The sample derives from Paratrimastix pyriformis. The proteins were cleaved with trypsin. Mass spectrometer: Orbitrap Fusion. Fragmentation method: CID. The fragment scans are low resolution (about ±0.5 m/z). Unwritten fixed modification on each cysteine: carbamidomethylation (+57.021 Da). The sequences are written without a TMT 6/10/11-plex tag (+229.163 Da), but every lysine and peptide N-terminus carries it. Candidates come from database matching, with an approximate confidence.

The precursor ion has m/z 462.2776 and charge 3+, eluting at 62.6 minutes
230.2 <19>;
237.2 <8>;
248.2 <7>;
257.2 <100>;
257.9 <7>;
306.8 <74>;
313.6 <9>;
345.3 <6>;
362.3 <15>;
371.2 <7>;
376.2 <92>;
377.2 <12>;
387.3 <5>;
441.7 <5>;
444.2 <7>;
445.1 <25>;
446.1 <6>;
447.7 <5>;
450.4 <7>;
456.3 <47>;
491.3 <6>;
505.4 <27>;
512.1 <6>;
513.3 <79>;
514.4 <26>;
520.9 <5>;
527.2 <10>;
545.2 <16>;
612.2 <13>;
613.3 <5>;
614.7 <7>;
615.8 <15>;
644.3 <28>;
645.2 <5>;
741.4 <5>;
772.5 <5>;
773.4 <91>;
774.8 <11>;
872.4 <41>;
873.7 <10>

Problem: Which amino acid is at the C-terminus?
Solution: It is lysine (K).

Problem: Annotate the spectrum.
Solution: 376.2 y1+ +K | 513.3 y2+ +H | 257.2 y2++ | 612.2 y3+ +V | 306.8 y3++ | 741.4 y4+ +E | 371.2 y4++ | 520.9 y7++ +VTV | 345.3 b1+ +D | 444.2 b2+ +V | 545.2 b3+ +T | 644.3 b4+ +V | 773.4 b5+ +E | 387.3 b5++ | 872.4 b6+ +V | 505.4 b7++ +H | 362.3 y4-H2O++ | 527.2 b3-H2O+ | 313.6 b4-H2O++ | 456.3 p-H2O+++ | 377.2 y1+ iso1 | 514.4 y2+ iso1 | 613.3 y3+ iso1 | 645.2 b4+ iso1

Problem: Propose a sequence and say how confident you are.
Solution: DVTVEVHK
How sure: high

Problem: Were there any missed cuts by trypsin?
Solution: Zero.

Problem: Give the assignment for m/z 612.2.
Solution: Assignment for m/z 612.2: y3+, i.e. the last 3 residues (VHK), charge 1+.